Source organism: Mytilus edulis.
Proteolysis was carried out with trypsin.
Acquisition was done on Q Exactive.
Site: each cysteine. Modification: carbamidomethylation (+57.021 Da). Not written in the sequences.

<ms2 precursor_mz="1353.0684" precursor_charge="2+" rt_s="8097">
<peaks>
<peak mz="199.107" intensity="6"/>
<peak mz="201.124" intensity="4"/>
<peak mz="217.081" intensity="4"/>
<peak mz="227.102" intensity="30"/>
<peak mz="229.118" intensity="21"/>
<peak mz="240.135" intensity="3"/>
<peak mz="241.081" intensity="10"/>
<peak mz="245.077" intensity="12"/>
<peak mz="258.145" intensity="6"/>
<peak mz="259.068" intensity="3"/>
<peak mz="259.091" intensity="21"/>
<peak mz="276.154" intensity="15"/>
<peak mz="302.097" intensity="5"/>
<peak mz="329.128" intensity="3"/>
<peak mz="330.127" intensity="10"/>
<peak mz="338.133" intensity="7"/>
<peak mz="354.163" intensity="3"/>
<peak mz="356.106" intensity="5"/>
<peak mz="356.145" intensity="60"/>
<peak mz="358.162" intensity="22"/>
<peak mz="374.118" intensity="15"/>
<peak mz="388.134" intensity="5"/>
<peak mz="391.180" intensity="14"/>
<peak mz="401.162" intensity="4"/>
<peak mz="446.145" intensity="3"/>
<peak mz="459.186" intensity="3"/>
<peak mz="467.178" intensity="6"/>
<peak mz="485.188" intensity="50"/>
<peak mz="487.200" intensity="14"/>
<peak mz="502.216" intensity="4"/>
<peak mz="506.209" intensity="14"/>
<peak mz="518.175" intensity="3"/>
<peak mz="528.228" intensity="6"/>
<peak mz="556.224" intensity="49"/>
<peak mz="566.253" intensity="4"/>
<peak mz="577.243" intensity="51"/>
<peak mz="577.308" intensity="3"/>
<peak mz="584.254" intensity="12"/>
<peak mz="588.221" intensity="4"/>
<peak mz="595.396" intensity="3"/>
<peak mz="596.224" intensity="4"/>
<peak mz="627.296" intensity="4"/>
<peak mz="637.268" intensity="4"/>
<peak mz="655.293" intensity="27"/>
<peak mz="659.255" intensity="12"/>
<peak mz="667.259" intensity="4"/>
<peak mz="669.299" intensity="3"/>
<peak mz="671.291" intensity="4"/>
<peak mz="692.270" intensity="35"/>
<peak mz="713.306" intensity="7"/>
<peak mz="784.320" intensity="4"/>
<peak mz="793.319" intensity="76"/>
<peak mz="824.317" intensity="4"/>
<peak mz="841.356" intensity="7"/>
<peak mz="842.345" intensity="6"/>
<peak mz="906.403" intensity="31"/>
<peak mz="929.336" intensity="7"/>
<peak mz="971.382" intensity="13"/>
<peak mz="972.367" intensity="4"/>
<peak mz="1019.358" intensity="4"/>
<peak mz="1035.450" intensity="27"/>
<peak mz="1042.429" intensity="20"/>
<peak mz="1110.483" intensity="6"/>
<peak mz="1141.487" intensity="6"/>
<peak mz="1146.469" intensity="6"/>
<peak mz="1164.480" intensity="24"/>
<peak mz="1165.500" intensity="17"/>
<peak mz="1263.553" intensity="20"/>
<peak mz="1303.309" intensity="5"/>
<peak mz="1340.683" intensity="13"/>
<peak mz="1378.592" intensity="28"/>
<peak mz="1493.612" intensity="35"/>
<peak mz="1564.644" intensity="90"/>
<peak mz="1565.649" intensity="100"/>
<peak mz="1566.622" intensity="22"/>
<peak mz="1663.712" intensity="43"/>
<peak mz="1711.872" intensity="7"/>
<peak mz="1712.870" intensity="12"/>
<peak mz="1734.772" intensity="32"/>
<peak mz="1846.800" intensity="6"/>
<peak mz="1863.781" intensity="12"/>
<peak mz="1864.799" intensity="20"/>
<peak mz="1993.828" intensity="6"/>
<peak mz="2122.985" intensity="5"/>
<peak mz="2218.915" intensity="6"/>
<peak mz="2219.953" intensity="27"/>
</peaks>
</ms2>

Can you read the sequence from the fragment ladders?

At charge 2+, a precursor m/z of 1353.0684 gives a neutral mass of 2704.122 Da.

y fragments, read from the C-terminus, starting with one water and one proton (19.018):
y2 276.154: +257.136 = tentatively A + W, or E + K, or R + T, order unknown
y3 391.180: +115.026 = D
y4 506.209: +115.029 = D
y5 577.243: +71.034 = A
y6 692.270: +115.027 = D
y7 793.319: +101.049 = T
y8 906.403: +113.084 = L/I
y9 1035.450: +129.047 = E
y10 1164.480: +129.030 = E
y11 1263.553: +99.073 = V
y12 1378.592: +115.039 = D
y13 1493.612: +115.020 = D
y14 1564.644: +71.032 = A
y15 1663.712: +99.068 = V
y17 1863.781: +200.069 = tentatively A + E, order unknown
y? 2218.915: +355.134 = a gap that this step does not resolve
From the final y ion to the whole peptide (MH+): 486.21 = a gap that this step does not resolve

b ions in order from the N-terminus, measured from a proton (1.007):
b2 229.118: +228.111 = tentatively D + L/I, or E + V, or M + P, order unknown
b3 358.162: +129.044 = E
b4 487.200: +129.038 = E
b5 584.254: +97.054 = P
b6 713.306: +129.052 = E
b7 842.345: +129.039 = E
b8 971.382: +129.037 = E
b9 1042.429: +71.047 = A
b10 1141.487: +99.058 = V

From these steps alone: [228.111]EEPEEEAVADDVEELTDADD[257.136]. L is written for L/I.

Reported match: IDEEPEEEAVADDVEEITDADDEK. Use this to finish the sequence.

228.111: ID, 228.111 by calculation
257.136: EK, 257.138 by calculation
The peptide's calculated mass is 2704.125 Da.

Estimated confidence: very strong, 99%
Peak labels: 276.154 = y2 +EK, 391.180 = y3 +D, 506.209 = y4 +D, 577.243 = y5 +A, 692.270 = y6 +D, 793.319 = y7 +T, 906.403 = y8 +I, 1035.450 = y9 +E, 1164.480 = y10 +E, 1263.553 = y11 +V, 1378.592 = y12 +D, 1493.612 = y13 +D, 1564.644 = y14 +A, 1663.712 = y15 +V, 1734.772 = y16 +A, 1863.781 = y17 +E, 2218.915 = y20 +PEE, 229.118 = b2 +ID, 358.162 = b3 +E, 487.200 = b4 +E, 584.254 = b5 +P, 713.306 = b6 +E, 842.345 = b7 +E, 971.382 = b8 +E, 1042.429 = b9 +A, 1141.487 = b10 +V, 258.145 = y2-H2O, 1146.469 = y10-H2O, 1846.800 = y17-NH3, 1165.500 = y21-H2O(2+), 566.253 = b5-H2O, 824.317 = b7-H2O, 201.124 = a2, 199.107 = internal-EP-CO, 217.081 = internal-TD, 227.102 = internal-EP, 241.081 = internal-EE-H2O, 245.077 = internal-DE, 259.091 = internal-EE, 302.097 = internal-ADD, 330.127 = internal-EEA, 338.133 = internal-EEP-H2O, 356.106 = internal-DEE-H2O, 356.145 = internal-EEP, 374.118 = internal-DEE, 388.134 = internal-EEE, 485.188 = internal-EEPE, 556.224 = internal-PEEEA, 655.293 = internal-PEEEAV, 1565.649 = y14 13C, 1864.799 = y17 13C